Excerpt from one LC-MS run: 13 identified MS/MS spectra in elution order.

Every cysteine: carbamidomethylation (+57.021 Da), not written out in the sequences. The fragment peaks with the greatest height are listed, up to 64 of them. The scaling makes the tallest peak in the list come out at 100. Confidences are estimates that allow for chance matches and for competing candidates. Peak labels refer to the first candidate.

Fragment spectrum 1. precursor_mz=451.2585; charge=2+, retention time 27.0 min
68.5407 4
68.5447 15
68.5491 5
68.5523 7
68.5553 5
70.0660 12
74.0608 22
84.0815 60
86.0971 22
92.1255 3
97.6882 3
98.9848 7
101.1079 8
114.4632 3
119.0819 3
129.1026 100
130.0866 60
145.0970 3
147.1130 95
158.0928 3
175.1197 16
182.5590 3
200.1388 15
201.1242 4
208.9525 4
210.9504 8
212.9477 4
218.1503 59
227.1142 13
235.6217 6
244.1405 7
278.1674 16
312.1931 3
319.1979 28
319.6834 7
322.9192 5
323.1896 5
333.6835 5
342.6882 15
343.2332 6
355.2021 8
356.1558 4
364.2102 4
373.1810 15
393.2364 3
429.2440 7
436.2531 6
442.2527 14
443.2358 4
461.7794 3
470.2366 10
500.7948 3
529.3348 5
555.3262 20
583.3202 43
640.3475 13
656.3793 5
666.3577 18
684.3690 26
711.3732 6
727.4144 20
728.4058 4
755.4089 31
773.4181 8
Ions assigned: y1 (147.1130), y2 (218.1503), y3 (319.1979), y5 (529.3348), b2 (244.1405), b3 (373.1810), b4 (470.2366), b4²⁺ (235.6217), b5 (583.3202), b6 (684.3690), b6²⁺ (342.6882), b7 (755.4089), y1-H2O (129.1026), y1-NH3 (130.0866), y2-H2O (200.1388), y2-NH3 (201.1242), b2-NH3 (227.1142), b3-NH3 (356.1558), b6-H2O (666.3577), b6-H2O²⁺ (333.6835), a5 (555.3262), a7 (727.4144), p-H2O²⁺ (442.2527), internal-PIT (312.1931), immonium P (70.0660), immonium T (74.0608), immonium K-NH3 (84.0815), immonium L/I (86.0971), immonium K (101.1079)
Best match: SREPITAK
Probability: 99%
Elemental formula: C38H68N12O13
Share of listed intensity explained: 78%
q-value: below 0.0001
Organism: Staphylococcus aureus
Order not shown by the fragments: S1-R2

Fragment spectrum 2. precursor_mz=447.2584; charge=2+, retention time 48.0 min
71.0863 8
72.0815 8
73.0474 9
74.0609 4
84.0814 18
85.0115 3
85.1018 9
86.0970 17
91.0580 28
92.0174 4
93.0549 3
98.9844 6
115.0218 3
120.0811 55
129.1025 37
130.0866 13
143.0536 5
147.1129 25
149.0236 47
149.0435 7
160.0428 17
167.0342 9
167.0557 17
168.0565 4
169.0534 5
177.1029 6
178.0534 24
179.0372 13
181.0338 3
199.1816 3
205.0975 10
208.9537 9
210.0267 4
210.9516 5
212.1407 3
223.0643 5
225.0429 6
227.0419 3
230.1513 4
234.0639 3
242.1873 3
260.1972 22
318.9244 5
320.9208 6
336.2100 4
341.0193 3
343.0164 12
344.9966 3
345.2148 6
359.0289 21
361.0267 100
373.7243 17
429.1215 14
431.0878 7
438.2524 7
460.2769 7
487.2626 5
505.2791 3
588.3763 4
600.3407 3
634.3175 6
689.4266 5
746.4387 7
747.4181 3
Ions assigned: y1 (147.1129), y2 (260.1972), y4 (460.2769), y5 (588.3763), y6 (689.4266), y6²⁺ (345.2148), y7 (746.4387), y7²⁺ (373.7243), b2 (205.0975), b5 (505.2791), b6 (634.3175), b7 (747.4181), y1-H2O (129.1025), y1-NH3 (130.0866), y2-H2O (242.1873), y6-H2O²⁺ (336.2100), b5-H2O (487.2626), a2 (177.1029), p-H2O²⁺ (438.2524), immonium T (74.0609), immonium K-NH3 (84.0814), immonium L/I (86.0970), immonium F (120.0811)
Best match: FGTKAELK
Probability: 99%
Elemental formula: C41H68N10O12
Share of listed intensity explained: 38%
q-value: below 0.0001
Organism: Staphylococcus aureus
Order not shown by the fragments: none

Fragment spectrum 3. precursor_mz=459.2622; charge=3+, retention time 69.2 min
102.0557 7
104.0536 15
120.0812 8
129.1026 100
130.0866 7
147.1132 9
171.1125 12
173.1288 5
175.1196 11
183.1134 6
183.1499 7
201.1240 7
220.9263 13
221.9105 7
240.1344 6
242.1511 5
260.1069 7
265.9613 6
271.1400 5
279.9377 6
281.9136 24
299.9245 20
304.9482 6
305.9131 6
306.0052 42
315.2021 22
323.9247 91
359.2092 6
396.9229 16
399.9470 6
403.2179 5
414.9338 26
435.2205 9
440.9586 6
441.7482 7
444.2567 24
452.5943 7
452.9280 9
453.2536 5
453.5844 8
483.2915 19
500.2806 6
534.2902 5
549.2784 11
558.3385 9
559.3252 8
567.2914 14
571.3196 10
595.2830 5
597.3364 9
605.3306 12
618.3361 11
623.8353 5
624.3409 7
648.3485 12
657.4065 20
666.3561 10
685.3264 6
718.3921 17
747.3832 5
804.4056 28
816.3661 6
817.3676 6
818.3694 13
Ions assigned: y1 (147.1132), y3 (315.2021), y5 (483.2915), y5²⁺ (242.1511), y6 (597.3364), b6 (567.2914), b7 (666.3561), y1-H2O (129.1026), y1-NH3 (130.0866), y2-NH3 (201.1240), b6-H2O (549.2784), b7-H2O (648.3485), p-H2O³⁺ (453.2536), p-NH3³⁺ (453.5844)
Best match: AHGVTTVLNPAPAK
Probability: 90%
Elemental formula: C61H102N18O18
Share of listed intensity explained: 28%
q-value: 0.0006
Order not shown by the fragments: A1-T6, P10-A11, P12-A13

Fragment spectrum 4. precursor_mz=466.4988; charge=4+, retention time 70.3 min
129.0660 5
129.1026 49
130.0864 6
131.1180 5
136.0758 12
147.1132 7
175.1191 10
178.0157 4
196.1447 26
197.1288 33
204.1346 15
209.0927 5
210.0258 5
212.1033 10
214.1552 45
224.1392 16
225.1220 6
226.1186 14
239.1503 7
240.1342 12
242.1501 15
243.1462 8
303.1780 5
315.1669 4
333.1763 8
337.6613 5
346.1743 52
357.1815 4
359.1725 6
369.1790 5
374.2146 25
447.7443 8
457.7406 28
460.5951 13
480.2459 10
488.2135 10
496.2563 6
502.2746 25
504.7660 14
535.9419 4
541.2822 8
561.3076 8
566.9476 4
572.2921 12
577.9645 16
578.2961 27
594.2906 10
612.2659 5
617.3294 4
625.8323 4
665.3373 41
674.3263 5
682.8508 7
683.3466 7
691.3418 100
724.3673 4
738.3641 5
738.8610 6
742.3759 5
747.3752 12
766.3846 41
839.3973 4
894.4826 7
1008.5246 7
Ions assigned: y1 (175.1191), y2 (303.1780), y3 (374.2146), y4 (502.2746), y5 (665.3373), y5²⁺ (333.1763), y6 (766.3846), y7 (894.4826), y7²⁺ (447.7443), y8 (1008.5246), y8²⁺ (504.7660), y9²⁺ (561.3076), y10²⁺ (625.8323), y11²⁺ (682.8508), y12²⁺ (747.3752), y13³⁺ (541.2822), b2 (242.1501), b6 (742.3759), y8-NH3²⁺ (496.2563), y12-H2O²⁺ (738.3641), y12-NH3²⁺ (738.8610), b2-H2O (224.1392), b2-NH3 (225.1220), b6-H2O (724.3673), a2 (214.1552), internal-NK (243.1462), immonium Y (136.0758), y11²⁺ iso1 (683.3466)
Best match: IQKENEINKTYQAQR
Probability: 99%
Elemental formula: C79H131N25O27
Share of listed intensity explained: 41%
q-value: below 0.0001
Organism: Staphylococcus aureus
Order not shown by the fragments: I1-Q2

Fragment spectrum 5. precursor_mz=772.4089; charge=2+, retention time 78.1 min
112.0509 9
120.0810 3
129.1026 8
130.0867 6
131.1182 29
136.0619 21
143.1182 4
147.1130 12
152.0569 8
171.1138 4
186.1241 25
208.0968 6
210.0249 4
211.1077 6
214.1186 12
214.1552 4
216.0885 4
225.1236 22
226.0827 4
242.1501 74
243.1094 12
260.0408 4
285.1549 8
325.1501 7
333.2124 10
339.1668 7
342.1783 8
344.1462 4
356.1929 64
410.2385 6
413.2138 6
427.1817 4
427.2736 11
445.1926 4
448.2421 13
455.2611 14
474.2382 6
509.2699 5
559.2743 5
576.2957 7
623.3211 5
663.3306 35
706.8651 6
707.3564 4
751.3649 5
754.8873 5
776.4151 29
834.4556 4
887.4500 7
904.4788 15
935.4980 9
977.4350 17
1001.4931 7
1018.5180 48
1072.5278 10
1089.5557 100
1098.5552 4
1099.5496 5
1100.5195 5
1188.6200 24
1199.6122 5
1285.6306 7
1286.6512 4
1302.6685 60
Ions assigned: y1 (147.1130), y3 (333.2124), y4 (448.2421), y5 (576.2957), y6 (663.3306), y7 (776.4151), y8 (904.4788), y9 (1018.5180), y10 (1089.5557), y11 (1188.6200), y12 (1302.6685), b2 (242.1501), b3 (356.1929), b4 (455.2611), y1-H2O (129.1026), y1-NH3 (130.0867), y5-NH3 (559.2743), y8-NH3 (887.4500), y9-NH3 (1001.4931), y10-NH3 (1072.5278), y12-NH3 (1285.6306), y13-H2O²⁺ (706.8651), y13-NH3²⁺ (707.3564), b2-NH3 (225.1236), b3-NH3 (339.1668), b5-NH3 (509.2699), b6-NH3 (623.3211), a2 (214.1552), internal-VA-CO (143.1182), internal-VA (171.1138), internal-NV-CO (186.1241), internal-NV (214.1186), internal-QN (243.1094), internal-NVA (285.1549), internal-QNV (342.1783), internal-QNVA (413.2138)
Best match: LQNVANQLSQDSVK
Probability: 99%
Elemental formula: C64H110N20O24
Share of listed intensity explained: 77%
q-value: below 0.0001
Order not shown by the fragments: L1-Q2, S12-V13

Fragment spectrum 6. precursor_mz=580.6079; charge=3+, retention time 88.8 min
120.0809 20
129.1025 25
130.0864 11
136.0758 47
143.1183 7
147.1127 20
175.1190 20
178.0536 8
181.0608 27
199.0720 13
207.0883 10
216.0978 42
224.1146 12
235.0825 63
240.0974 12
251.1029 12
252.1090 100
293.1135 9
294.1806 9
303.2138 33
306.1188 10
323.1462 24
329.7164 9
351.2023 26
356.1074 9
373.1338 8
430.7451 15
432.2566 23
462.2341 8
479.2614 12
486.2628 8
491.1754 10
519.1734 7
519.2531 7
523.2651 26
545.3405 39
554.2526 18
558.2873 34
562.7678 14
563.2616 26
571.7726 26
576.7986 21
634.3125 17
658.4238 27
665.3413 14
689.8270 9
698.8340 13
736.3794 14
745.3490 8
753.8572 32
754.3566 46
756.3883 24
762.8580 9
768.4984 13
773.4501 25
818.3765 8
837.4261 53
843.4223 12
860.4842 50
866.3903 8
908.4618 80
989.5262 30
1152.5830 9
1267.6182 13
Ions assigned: y1 (175.1190), y2 (303.2138), y3 (432.2566), y4 (545.3405), y5 (658.4238), y5²⁺ (329.7164), y6 (773.4501), y7 (860.4842), y7²⁺ (430.7451), y8 (989.5262), y9 (1152.5830), y9²⁺ (576.7986), y10 (1267.6182), y10²⁺ (634.3125), y11²⁺ (698.8340), y12²⁺ (762.8580), b2 (216.0978), y8-H2O²⁺ (486.2628), y11-H2O²⁺ (689.8270), y12-H2O²⁺ (753.8572), y12-NH3²⁺ (754.3566), y13-NH3²⁺ (818.3765), b2-NH3 (199.0720), internal-QED (373.1338), immonium Y (136.0758)
Best match: SQQEDYESDILEKR
Probability: 99%
Elemental formula: C72H114N20O30
Share of listed intensity explained: 41%
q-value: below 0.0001
Order not shown by the fragments: S1-Q2
Likely interfering peptide: GKVVLVTAMSPTPAGEGK [z=3] - y1 (147.1127), y6 (558.2873), y8 (756.3883), b8 (768.4984), y9 (843.4223)

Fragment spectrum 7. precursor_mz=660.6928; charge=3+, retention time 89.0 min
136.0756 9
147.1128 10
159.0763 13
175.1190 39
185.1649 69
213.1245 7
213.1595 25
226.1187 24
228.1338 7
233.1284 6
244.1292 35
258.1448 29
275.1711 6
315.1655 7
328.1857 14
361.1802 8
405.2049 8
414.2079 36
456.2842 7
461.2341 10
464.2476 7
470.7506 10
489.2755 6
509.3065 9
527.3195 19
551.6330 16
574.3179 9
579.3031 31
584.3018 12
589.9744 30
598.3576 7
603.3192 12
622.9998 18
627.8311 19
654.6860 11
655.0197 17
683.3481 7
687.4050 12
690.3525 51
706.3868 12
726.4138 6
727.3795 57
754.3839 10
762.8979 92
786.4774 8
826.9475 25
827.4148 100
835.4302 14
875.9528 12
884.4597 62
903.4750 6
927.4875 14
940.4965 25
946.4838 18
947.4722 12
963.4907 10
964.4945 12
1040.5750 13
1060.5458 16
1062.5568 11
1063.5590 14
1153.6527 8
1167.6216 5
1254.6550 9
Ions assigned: y1 (175.1190), y3 (361.1802), y4 (489.2755), y5 (603.3192), y6 (690.3525), y7 (827.4148), y7²⁺ (414.2079), y8 (940.4965), y8²⁺ (470.7506), y10 (1167.6216), y11 (1254.6550), y11²⁺ (627.8311), y13²⁺ (727.3795), y14²⁺ (762.8979), y15²⁺ (826.9475), y15³⁺ (551.6330), y16²⁺ (884.4597), y16³⁺ (589.9744), y17³⁺ (622.9998), b2 (213.1595), b3 (328.1857), b4 (456.2842), b5 (527.3195), b6 (598.3576), b7 (726.4138), b9 (927.4875), b9²⁺ (464.2476), b10 (1040.5750), b11 (1153.6527), b17²⁺ (903.4750), y7-H2O²⁺ (405.2049), y12-NH3²⁺ (683.3481), y14-NH3²⁺ (754.3839), y16-NH3²⁺ (875.9528), b5-H2O (509.3065), a2 (185.1649), p-H2O³⁺ (654.6860), p-NH3³⁺ (655.0197), internal-NL (228.1338), internal-DK (244.1292), internal-DKA (315.1655)
Best match: LVDKAAQSNLIHSNKADR
Probability: 99%
Elemental formula: C83H142N28O28
Share of listed intensity explained: 75%
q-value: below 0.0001
Organism: Staphylococcus aureus
Order not shown by the fragments: A16-D17

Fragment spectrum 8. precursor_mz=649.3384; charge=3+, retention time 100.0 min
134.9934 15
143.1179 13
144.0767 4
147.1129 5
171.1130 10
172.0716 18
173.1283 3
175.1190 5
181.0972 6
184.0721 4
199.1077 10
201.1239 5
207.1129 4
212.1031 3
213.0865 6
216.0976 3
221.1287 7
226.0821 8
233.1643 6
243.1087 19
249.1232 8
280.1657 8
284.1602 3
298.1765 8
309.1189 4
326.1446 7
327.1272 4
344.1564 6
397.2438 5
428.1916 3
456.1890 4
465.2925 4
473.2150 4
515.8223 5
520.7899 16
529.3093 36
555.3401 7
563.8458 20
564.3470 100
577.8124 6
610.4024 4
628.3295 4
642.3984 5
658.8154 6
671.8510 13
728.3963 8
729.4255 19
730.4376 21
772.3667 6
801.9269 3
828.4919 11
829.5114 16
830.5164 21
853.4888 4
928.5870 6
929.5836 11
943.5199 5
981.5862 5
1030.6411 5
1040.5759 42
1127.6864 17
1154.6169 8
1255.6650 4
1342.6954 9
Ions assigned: y1 (175.1190), y4 (529.3093), y5 (642.3984), y6 (729.4255), y7 (828.4919), y8 (943.5199), y9 (1040.5759), y9²⁺ (520.7899), y10 (1154.6169), y10²⁺ (577.8124), y11 (1255.6650), y11²⁺ (628.3295), y12 (1342.6954), y12²⁺ (671.8510), y13²⁺ (728.3963), y14²⁺ (801.9269), b2 (172.0716), b3 (243.1087), b4 (344.1564), b3-NH3 (226.0821), b4-H2O (326.1446), b4-NH3 (327.1272), b5-H2O (473.2150), a2 (144.0767), internal-SIP-H2O (280.1657), internal-SIP (298.1765), internal-VSIP (397.2438)
Best match: NGATFISTNPDVSIPKER
Probability: 99%
Elemental formula: C84H136N24O29
Share of listed intensity explained: 43%
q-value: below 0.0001
Organism: Staphylococcus aureus
Order not shown by the fragments: N1-G2, P15-E17

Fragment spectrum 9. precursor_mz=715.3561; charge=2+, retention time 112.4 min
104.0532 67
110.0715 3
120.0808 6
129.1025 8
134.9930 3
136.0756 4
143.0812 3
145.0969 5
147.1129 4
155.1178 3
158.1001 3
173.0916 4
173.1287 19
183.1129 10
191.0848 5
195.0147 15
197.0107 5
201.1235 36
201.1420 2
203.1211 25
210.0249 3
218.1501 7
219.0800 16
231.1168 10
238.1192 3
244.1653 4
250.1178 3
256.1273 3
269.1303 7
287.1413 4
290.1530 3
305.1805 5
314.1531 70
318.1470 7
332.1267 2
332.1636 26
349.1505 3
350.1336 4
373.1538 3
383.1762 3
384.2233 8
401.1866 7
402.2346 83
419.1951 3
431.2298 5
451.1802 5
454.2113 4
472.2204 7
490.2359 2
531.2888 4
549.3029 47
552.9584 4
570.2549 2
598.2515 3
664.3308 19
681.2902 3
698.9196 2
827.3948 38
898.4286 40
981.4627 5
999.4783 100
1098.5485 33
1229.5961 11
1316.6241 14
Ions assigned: y1 (147.1129), y2 (218.1501), y3 (305.1805), y4 (402.2346), y5 (549.3029), y6 (664.3308), y7 (827.3948), y8 (898.4286), y9 (999.4783), y10 (1098.5485), y11 (1229.5961), y12 (1316.6241), b2 (201.1235), b3 (332.1636), b4 (431.2298), y1-H2O (129.1025), y4-H2O (384.2233), y5-H2O (531.2888), y9-H2O (981.4627), b2-H2O (183.1129), b3-H2O (314.1531), a2 (173.1287), internal-TA-CO (145.0969), internal-TA (173.0916), internal-SM-CO (191.0848), internal-MV-CO (203.1211), internal-SM (219.0800), internal-MV (231.1168), internal-PSA-H2O (238.1192), internal-PSA (256.1273), internal-SMV (318.1470), internal-AYD (350.1336), internal-SMVT (419.1951), internal-TAYD (451.1802), immonium M (104.0532), immonium F (120.0808), immonium Y (136.0756)
Best match: ISMVTAYDFPSAK
Probability: 99%
Elemental formula: C65H100N14O20S
Share of listed intensity explained: 88%
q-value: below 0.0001
Organism: Staphylococcus aureus
Order not shown by the fragments: none

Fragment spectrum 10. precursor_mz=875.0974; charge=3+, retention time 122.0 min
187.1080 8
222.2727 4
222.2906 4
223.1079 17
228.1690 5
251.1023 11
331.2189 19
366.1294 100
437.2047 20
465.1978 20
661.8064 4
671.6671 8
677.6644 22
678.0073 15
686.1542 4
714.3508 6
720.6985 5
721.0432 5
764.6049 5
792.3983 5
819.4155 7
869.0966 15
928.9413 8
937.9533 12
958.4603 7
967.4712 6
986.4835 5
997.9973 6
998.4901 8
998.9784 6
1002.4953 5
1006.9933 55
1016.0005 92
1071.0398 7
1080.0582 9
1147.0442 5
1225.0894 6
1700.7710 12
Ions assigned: y2 (331.2189), y16²⁺ (967.4712), y17²⁺ (1016.0005), y18²⁺ (1080.0582), b2 (251.1023), b3 (366.1294), b4 (465.1978), b20²⁺ (1147.0442), b21²⁺ (1225.0894), y16-H2O²⁺ (958.4603), y17-H2O²⁺ (1006.9933), y18-H2O²⁺ (1071.0398), a2 (223.1079), a4 (437.2047), p-H2O³⁺ (869.0966), internal-VK (228.1690)
Best match: SYDVKPPAETEEQREAYLADRR
Probability: 90%
Elemental formula: C112H175N33O40
Share of listed intensity explained: 71%
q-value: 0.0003
Organism: Staphylococcus aureus
Order not shown by the fragments: S1-Y2, P7-D20

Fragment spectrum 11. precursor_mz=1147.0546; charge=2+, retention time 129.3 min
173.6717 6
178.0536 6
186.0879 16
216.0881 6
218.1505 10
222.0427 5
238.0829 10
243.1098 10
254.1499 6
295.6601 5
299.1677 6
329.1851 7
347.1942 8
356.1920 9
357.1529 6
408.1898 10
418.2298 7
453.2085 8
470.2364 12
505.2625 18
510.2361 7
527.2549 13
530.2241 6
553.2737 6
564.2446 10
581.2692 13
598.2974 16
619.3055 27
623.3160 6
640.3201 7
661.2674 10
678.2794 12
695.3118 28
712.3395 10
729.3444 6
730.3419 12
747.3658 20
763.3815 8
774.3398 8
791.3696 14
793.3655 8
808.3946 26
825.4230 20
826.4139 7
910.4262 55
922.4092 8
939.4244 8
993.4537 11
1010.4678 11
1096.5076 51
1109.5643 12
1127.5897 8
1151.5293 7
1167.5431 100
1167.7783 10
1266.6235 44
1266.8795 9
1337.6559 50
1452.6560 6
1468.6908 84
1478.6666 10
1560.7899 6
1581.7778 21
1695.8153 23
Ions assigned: y2 (218.1505), y3 (347.1942), y4 (418.2298), y5 (505.2625), y6 (619.3055), y7 (747.3658), y8 (910.4262), y9 (1096.5076), y10 (1167.5431), y11 (1266.6235), y12 (1337.6559), y13 (1468.6908), y14 (1581.7778), y15 (1695.8153), b2 (186.0879), b3 (299.1677), b4 (356.1920), b5 (470.2364), b6 (598.2974), b7 (712.3395), b8 (825.4230), y3-H2O (329.1851), y7-NH3 (730.3419), b5-NH3 (453.2085), b6-NH3 (581.2692), b7-NH3 (695.3118), b8-NH3 (808.3946), b10-NH3 (1010.4678), internal-NQ (243.1098), internal-NQN (357.1529)
Best match: ANLGNQNIMAVAWYQNSAEAK
Probability: 99%
Elemental formula: C99H153N29O32S
Share of listed intensity explained: 72%
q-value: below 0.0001
Order not shown by the fragments: A1-N2, A20-K21

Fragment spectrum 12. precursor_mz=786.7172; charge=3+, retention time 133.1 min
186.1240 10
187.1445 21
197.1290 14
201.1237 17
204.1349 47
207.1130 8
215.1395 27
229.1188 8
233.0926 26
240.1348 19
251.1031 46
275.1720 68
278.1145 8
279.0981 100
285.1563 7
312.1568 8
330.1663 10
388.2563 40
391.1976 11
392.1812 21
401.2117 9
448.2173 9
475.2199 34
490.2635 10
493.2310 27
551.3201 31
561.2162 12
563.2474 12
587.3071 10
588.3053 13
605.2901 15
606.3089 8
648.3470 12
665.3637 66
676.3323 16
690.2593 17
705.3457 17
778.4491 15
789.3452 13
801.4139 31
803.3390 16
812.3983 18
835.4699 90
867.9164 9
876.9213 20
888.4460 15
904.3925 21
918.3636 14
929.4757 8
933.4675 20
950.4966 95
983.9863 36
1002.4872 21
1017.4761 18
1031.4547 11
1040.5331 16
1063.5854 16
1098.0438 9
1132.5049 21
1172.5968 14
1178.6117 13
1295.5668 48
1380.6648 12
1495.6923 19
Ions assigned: y2 (204.1349), y3 (275.1720), y4 (388.2563), y5 (551.3201), y6 (665.3637), y7 (778.4491), y8 (835.4699), y9 (950.4966), y10 (1063.5854), y11 (1178.6117), y13 (1380.6648), y14 (1495.6923), y15²⁺ (812.3983), y16²⁺ (876.9213), y17²⁺ (933.4675), y18²⁺ (983.9863), y19²⁺ (1040.5331), y20²⁺ (1098.0438), b2 (279.0981), b3 (392.1812), b4 (493.2310), b5 (606.3089), b11 (1295.5668), y2-H2O (186.1240), y16-H2O²⁺ (867.9164), b4-H2O (475.2199), b5-H2O (588.3053), a2 (251.1031), internal-IT-CO (187.1445), internal-IT-H2O (197.1290), internal-DI-CO (201.1237), internal-IT (215.1395), internal-DI (229.1188), internal-NY (278.1145), internal-GLN (285.1563), internal-DIT-H2O (312.1568), internal-DIT (330.1663), internal-LNY (391.1976), internal-GLNY (448.2173)
Best match: YDITIEKDSDDLDGLNYLAGK
Probability: 99%
Elemental formula: C103H160N24O39
Share of listed intensity explained: 74%
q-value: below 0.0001
Organism: Staphylococcus aureus
Order not shown by the fragments: S9-D10, G20-K21

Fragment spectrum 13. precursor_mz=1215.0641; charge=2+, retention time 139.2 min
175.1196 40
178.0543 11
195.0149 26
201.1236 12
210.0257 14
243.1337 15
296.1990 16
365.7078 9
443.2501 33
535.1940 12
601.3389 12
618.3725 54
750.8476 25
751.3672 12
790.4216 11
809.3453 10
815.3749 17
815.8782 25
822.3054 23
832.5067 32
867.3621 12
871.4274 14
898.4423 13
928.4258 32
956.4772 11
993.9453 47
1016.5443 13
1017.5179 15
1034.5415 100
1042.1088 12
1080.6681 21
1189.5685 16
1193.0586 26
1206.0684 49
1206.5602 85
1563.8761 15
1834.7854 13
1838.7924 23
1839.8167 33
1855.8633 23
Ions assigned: y1 (175.1196), y5 (618.3725), y7 (790.4216), y9 (1034.5415), y13²⁺ (750.8476), y14²⁺ (815.3749), y16 (1855.8633), y16²⁺ (928.4258), y17²⁺ (993.9453), b2 (201.1236), b4 (443.2501), y5-NH3 (601.3389), y9-H2O (1016.5443), y9-NH3 (1017.5179), y11-NH3 (1189.5685), y16-NH3 (1838.7924), b3-H2O (296.1990), p-H2O²⁺ (1206.0684), p-NH3²⁺ (1206.5602), internal-IE (243.1337), y14²⁺ iso1 (815.8782)
Best match: VTIEMPEEYMGDIMGDVTSRR
Probability: 90%
Elemental formula: C101H165N27O36S3
Share of listed intensity explained: 67%
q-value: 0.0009
Order not shown by the fragments: V1-T2, I3-E4, P6-E7, Y9-D12, I13-M14, G15-D16, V17-R20

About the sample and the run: The sample was taken from Staphylococcus aureus. Recorded for this sample: material: cytoplasmic proteins; method: label-free nanoLC-MS/MS. Protein cleavage by trypsin.